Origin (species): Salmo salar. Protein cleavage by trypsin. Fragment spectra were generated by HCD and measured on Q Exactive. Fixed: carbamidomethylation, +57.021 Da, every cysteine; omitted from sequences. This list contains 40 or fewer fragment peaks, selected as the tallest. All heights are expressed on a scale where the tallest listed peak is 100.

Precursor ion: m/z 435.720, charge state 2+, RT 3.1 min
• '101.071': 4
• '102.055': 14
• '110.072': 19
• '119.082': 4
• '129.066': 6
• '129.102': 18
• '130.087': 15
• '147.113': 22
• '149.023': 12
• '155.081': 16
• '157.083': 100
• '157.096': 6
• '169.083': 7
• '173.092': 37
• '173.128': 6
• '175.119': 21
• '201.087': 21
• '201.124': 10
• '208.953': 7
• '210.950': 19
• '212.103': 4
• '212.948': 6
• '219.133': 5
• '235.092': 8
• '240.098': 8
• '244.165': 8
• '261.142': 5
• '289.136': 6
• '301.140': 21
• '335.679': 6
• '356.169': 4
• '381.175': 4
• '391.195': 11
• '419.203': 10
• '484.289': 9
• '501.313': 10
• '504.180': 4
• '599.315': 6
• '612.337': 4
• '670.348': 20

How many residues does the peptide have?
A total of 8 residues.

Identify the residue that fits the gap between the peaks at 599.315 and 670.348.
A difference of 71.033 is observed; it matches alanine (A), residue mass 71.037.

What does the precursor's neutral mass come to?
It is 869.425 Da, since (m/z − 1.00728) × 2 gives that value.

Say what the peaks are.
y1 147.113
y4 484.289
y5 599.315
y6 670.348
y6^2 335.679
b2 201.087
y1-H2O 129.102
y1-NH3 130.087
y7-H2O^2 391.195
a2 173.092
imm(E) 102.055
imm(H) 110.072

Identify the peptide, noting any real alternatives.
1. AEADHSLK (99%)

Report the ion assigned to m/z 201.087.
You are looking at b2 at m/z 201.087, which corresponds to the first 2 residues (AE), charge 1+.